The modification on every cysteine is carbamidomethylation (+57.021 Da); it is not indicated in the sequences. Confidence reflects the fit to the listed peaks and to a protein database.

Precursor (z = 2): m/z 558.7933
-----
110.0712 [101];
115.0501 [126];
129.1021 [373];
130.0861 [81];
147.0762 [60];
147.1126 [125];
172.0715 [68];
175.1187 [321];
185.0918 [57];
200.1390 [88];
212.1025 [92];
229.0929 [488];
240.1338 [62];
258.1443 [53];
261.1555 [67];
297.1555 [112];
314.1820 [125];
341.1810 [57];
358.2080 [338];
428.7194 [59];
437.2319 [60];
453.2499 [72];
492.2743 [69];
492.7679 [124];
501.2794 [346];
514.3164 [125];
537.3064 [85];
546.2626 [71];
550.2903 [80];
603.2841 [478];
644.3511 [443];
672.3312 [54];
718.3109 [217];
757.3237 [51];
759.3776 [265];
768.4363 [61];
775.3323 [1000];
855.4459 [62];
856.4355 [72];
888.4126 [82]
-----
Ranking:
1) DPFRKDPNK (almost certain)
Chemical formula: C49H77N15O15
Precursor mass error: -0.3 ppm
Cleavages seen: 5 of 8
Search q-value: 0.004
From protein: Glutamine synthetase (GLUL, P15103)
Position in protein: 87-95
Protein's organism: Bos taurus
Residues the ladder does not order: P2-K5
Explained peaks: 129.1021 is y1-H2O | 130.0861 is y1-NH3 | 147.1126 is y1 | 185.0918 is a2 | 261.1555 is y2 | 341.1810 is y3-NH3 | 358.2080 is y3 | 428.7194 is b7(2+) | 492.2743 is y8-H2O(2+) | 492.7679 is y8-NH3(2+) | 501.2794 is y8(2+) | 644.3511 is b5 | 759.3776 is b6 | 856.4355 is b7
Looks chimeric with: GGNIGDGGGAADR [z=2] - 115.0501 is b2 | 175.1187 is y1 | 229.0929 is b3 | 546.2626 is y6 | 603.2841 is y7 | 718.3109 is y8 | 775.3323 is y9 | 888.4126 is y10

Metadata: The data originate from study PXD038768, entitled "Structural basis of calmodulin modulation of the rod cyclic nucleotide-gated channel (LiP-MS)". Species sampled: Bos taurus. Digestion of the proteins employed trypsin. Fragmentation by HCD; spectra measured on Orbitrap Exploris 480.